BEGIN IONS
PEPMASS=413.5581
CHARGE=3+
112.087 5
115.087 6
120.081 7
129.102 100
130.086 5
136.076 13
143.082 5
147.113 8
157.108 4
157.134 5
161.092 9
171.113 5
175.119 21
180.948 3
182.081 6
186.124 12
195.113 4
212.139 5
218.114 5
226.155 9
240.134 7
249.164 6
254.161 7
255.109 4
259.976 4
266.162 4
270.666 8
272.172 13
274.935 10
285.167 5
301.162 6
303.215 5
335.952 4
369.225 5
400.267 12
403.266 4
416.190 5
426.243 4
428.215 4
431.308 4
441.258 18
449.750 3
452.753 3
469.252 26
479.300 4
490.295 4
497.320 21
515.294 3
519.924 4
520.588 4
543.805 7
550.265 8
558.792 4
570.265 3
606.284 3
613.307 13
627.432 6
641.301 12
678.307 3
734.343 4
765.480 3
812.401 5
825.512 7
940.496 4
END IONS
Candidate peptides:
  GSDRPGATPPRK (99%)
Mods: none | Formula: C51H87N19O17 | Error: -0.2 ppm | Intensity explained: 38% | Species: Caenorhabditis elegans | Precursor neutral mass: 1237.652 Da | Order taken from the database: G1-D3, P5-G6
Marked peaks: [(147.113, "y1+"), (303.215, "y2+"), (400.267, "y3+"), (497.320, "y4+"), (249.164, "y4++"), (490.295, "y9++"), (416.190, "b4+"), (570.265, "b6+"), (641.301, "b7+"), (129.102, "y1-H2O+"), (130.086, "y1-NH3+"), (613.307, "a7+"), (112.087, "R-NH3 immonium")]

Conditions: Organism: Caenorhabditis elegans. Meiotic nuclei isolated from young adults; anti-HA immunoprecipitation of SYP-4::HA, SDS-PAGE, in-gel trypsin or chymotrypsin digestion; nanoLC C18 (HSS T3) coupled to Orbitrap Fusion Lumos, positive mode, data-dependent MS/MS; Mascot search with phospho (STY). The sample: strain: syp-4::ha(ie29); gfp::cosa-1(meIs8); genotype: HA-tagged SYP-4, GFP-tagged COSA-1; material: meiotic nuclei from germline; time: young adult (48 hours after L1); medium: peptone-enriched nematode growth medium with E. coli OP50; treatment: bait: anti-HA antibody (SYP-4::HA); extract: anti-HA immunoprecipitation, in-gel digestion. Protease for the digest: chymotrypsin.